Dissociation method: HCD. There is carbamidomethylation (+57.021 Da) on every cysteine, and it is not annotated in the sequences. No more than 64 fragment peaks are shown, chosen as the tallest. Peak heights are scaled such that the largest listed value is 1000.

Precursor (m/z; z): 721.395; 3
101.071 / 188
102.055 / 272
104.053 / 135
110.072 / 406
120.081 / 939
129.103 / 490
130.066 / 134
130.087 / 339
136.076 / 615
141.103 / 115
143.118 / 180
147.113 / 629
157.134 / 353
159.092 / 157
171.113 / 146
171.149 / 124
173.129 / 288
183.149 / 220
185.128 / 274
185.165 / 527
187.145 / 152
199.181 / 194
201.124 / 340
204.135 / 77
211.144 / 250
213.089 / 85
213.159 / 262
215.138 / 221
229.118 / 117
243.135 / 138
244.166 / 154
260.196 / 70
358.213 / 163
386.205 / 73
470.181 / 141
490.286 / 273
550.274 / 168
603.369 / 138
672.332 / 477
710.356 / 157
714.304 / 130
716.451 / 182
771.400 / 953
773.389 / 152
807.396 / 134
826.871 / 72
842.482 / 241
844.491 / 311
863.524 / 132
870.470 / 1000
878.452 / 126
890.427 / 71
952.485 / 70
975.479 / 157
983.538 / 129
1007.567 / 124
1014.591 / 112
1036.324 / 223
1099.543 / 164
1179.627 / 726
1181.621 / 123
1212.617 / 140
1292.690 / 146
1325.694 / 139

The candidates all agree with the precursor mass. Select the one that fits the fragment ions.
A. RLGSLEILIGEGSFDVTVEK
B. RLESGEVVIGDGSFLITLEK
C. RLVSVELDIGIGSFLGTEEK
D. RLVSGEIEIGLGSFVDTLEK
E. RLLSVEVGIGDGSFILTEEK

B, namely RLESGEVVIGDGSFLITLEK. Per candidate, the matched b and y ions number 1 for A, 14 for B, 1 for C, 2 for D and 1 for E.

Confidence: firm, 98%
Interpreted peaks: 147.11 [y1+], 490.29 [y4+], 603.37 [y5+], 716.45 [y6+], 863.52 [y7+], 1007.57 [y9+], 1179.63 [y11+], 1292.69 [y12+], 672.33 [b6+], 771.40 [b7+], 386.21 [b7++], 870.47 [b8+], 983.54 [b9+], 1212.62 [b12+], 129.10 [y1-H2O+], 130.09 [y1-NH3+], 130.07 [y2-NH3++], 878.45 [b17-H2O++], 143.12 [IG-CO internal], 171.11 [IG internal], 185.17 [VI-CO internal], 187.15 [IT-CO internal], 201.12 [EV-CO internal], 213.16 [VI internal], 215.14 [IT internal], 229.12 [EV internal], 243.14 [LE internal], 102.06 [immonium E], 120.08 [immonium F]